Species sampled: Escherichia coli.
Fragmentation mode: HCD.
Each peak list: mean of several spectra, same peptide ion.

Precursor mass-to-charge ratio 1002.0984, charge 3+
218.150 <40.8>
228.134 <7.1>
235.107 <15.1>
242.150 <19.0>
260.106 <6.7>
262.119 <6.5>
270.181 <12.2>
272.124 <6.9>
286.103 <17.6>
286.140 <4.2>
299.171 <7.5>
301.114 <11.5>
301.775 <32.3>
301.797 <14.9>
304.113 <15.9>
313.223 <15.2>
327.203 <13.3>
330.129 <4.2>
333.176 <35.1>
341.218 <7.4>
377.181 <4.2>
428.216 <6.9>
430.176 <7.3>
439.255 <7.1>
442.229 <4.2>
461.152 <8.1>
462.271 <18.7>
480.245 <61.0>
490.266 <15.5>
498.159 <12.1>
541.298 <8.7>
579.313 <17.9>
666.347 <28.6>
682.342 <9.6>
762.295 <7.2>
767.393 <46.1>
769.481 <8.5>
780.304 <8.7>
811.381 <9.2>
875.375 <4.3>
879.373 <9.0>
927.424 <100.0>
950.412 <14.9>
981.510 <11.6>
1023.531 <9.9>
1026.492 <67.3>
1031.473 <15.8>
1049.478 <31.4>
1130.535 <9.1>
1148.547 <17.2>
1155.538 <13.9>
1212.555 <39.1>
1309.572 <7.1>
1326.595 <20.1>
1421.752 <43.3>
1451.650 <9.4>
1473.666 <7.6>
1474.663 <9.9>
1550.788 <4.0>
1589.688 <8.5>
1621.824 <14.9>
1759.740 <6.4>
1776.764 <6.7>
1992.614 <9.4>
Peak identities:
218.150  y2 +AK
333.176  y3 +D
480.245  y4 +F
579.313  y5 +V
666.347  y6 +S
767.393  y7 +T
927.424  y8 +C[Carbamidomethyl]
1026.492  y9 +V
1155.538  y10 +E
1212.555  y11 +G
1326.595  y12 +N
1473.666  y13 +F
270.181  b3 +GVL
327.203  b4 +G
490.266  b5 +Y
950.412  b9
1049.478  b10 +V
1148.547  b11 +V
1309.572  y12-17
1031.473  b10-18
1130.535  b11-18
462.271  a5
260.106  VC[Carbamidomethyl] internal
262.119  FN internal
286.140  GEV internal
301.114  NGE internal
330.129  DDV internal
461.152  TEDD internal
1474.663  y13+i
Top candidate: GVLGYTEDDVVST[Phospho]DFNGEVC[Carbamidomethyl]TSVFDAK
Estimated probability: 60%
Competing matches: GVLGYTEDDVVS[Phospho]TDFNGEVC[Carbamidomethyl]TSVFDAK [40%]
Positional isomers that this scan does not fully resolve.
Protein match: Glyceraldehyde-3-phosphate dehydrogenase A (gapA, P0A9B2)